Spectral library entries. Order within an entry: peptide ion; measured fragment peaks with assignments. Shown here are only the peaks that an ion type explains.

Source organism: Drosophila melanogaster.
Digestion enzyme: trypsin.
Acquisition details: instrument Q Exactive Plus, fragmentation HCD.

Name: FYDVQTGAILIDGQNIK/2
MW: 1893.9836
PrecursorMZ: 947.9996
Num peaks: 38
136.0759 22 Imm-Y
147.1131 13 y1
187.1078 10 internal DV-CO
200.1399 4 internal VQ-CO
215.1029 5 internal DV
228.1346 12 internal VQ
230.1138 5 internal QT
242.1501 5 internal GAI
279.0979 5 internal YD
283.1443 36 a2
311.1392 22 b2
343.1610 9 internal DVQ
374.2405 10 y3
378.1655 7 internal YDV
426.1663 100 b3
497.2404 19 a4
525.2343 17 b4
559.3207 38 y5
625.2982 4 a5
653.2916 8 b5
674.3478 45 y6
676.8809 5 y13-H2O^2
736.3314 5 b6-H2O
754.3416 10 b6
787.4310 33 y7
882.3982 9 b8
900.5156 60 y8
995.4825 5 b9
1013.6005 41 y9
1084.6382 14 y10
1108.5653 5 b10
1141.6576 59 y11
1242.7075 58 y12
1352.7589 6 y13-H2O
1353.7418 23 y13-NH3
1370.7677 33 y13
1469.8412 9 y14
1584.8632 8 y15
Estimated probability: 0.99

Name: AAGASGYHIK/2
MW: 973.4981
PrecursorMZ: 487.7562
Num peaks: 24
84.0814 40 Imm-K-NH3
86.0971 57 Imm-L/I
101.0715 18 internal AG-CO
110.0718 20 Imm-H
115.0869 100 a2
129.0663 37 internal AG
129.1024 56 y1-H2O
130.0862 13 y1-NH3
136.0759 48 Imm-Y
143.0816 78 b2
147.1131 39 y1
200.1032 56 b3
216.0984 8 internal GAS
243.1453 24 a4
271.1405 8 b4
397.2568 10 y3
416.7197 42 y8^2
445.1830 9 internal SGYH
452.2365 17 y9^2
617.3420 12 y5
704.3732 62 y6
775.4086 11 y7
832.4312 80 y8
903.4698 11 y9
Estimated probability: 0.99

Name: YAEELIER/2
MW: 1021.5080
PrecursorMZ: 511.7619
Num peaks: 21
84.0451 13 Imm-E-H2O
86.0971 27 Imm-L/I
102.0555 12 Imm-E
136.0759 100 Imm-Y
175.1192 12 y1
201.0874 4 internal AE
207.1131 57 a2
235.1079 36 b2
243.1343 2 internal EL
259.0929 3 internal EE
287.1351 2 y2-NH3
304.1617 10 y2
364.1507 5 b3
417.2459 12 y3
493.1945 2 b4
530.3306 17 y4
641.3633 2 y5-H2O
659.3726 19 y5
770.4059 4 y6-H2O
788.4153 50 y6
859.4528 28 y7
Estimated probability: 0.99

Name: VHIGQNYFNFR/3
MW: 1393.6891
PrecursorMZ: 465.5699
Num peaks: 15
101.0714 7 Imm-Q
110.0717 21 Imm-H
120.0811 66 Imm-F
136.0759 100 Imm-Y
158.0924 5 y1-NH3
175.1192 35 y1
237.1348 26 b2
322.1877 12 y2
350.2189 17 b3
419.2038 10 y3-NH3
436.2308 59 y3
535.2991 12 b5
583.2991 72 y4
649.3423 35 b6
746.3625 10 y5
Estimated probability: 0.99

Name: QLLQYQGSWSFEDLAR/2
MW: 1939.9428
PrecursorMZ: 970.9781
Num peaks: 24
136.0761 40 Imm-Y
159.0917 16 Imm-W
175.1190 46 y1
214.1551 28 a2
224.1395 14 b2-H2O
225.1236 17 b2-NH3
242.1501 77 b2
246.1559 19 y2
338.2077 33 b3-NH3
355.2342 45 b3
359.2396 21 y3
466.2672 30 b4-NH3
483.2930 15 b4
629.3311 21 b5-NH3
837.4125 38 y7
961.9662 63 p-H2O^2
1023.4813 37 y8
1110.5249 31 y9
1167.5426 100 y10
1278.5721 18 y11-NH3
1295.6038 69 y11
1458.6677 78 y12
1586.7246 40 y13
1699.8124 24 y14
Estimated probability: 0.99